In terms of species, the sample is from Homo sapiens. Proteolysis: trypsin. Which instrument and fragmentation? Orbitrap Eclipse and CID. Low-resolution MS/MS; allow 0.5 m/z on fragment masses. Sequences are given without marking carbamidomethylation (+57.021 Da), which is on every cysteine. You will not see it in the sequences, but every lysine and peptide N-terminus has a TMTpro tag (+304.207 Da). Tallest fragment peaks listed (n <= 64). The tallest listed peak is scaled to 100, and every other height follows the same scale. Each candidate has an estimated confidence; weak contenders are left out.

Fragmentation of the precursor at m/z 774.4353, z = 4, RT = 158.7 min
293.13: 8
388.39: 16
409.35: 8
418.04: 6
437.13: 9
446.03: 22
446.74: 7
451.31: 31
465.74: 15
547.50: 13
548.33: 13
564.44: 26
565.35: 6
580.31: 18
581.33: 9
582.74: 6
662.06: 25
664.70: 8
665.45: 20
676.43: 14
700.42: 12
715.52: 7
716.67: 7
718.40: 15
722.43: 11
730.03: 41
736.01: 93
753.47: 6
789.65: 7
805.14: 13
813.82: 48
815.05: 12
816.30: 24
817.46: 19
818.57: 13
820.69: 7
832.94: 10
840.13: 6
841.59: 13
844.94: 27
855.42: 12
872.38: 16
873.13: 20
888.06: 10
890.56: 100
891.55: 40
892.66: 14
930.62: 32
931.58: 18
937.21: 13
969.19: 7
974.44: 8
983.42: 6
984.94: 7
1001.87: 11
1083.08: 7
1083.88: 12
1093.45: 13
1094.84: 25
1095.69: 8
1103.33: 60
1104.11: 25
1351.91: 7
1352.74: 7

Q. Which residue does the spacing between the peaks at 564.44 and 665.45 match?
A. Observed 101.01, residue mass 101.05, matched to threonine (T).

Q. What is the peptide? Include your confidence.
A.
* IWNVIYEENCFKPQTIK (confident)

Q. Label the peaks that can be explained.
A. b4 2+ 409.35, y5 2+ 446.03, y1 451.31, b5 2+ 465.74, b6 2+ or y2-NH3 547.50, y2 564.44, y2 M+1 565.35, y6 2+ or y11-H2O 3+ 662.06, y3 665.45, b8 2+ 676.43, b3-H2O 700.42, b3 718.40, y12 3+ 722.43, b10 2+ 813.82, y9 2+ 872.38, y5 890.56, y5 M+1 891.55, b5 930.62, b5 M+1 931.58, y10 2+ 937.21, y11 2+ 1001.87, y12 2+ 1083.08, b12 2+ 1103.33, b8 1351.91, b8 M+1 1352.74

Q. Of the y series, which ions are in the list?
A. y1, y2, y3, y5, y9, y10, y11 and y12.